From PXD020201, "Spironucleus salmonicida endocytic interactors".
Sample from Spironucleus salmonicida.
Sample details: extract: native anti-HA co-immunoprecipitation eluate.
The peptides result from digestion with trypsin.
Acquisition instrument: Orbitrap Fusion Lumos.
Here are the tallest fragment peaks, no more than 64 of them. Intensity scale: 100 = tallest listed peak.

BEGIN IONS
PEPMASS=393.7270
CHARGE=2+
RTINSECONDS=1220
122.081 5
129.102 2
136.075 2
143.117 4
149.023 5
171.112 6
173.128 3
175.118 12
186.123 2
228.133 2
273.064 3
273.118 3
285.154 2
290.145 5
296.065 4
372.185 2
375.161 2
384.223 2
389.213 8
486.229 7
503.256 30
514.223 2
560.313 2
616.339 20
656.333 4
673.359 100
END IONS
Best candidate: IGLNVDR - 99%
Mods: none; Formula: C33H59N11O11; Error: -0.1 ppm; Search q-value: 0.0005; Protein's organism: Spironucleus salmonicida; Precursor neutral mass: 785.439 Da; Residues whose order the peaks leave open: none
Matched peaks: 143.12 a2 | 171.11 b2 | 175.12 y1 | 228.13 int(LN) | 273.12 y2-NH3 | 285.15 int(GLN) | 290.15 y2 | 372.19 y3-NH3 | 384.22 int(GLNV) | 389.21 y3 | 486.23 y4-NH3 | 503.26 y4 | 616.34 y5 | 656.33 y6-NH3 | 673.36 y6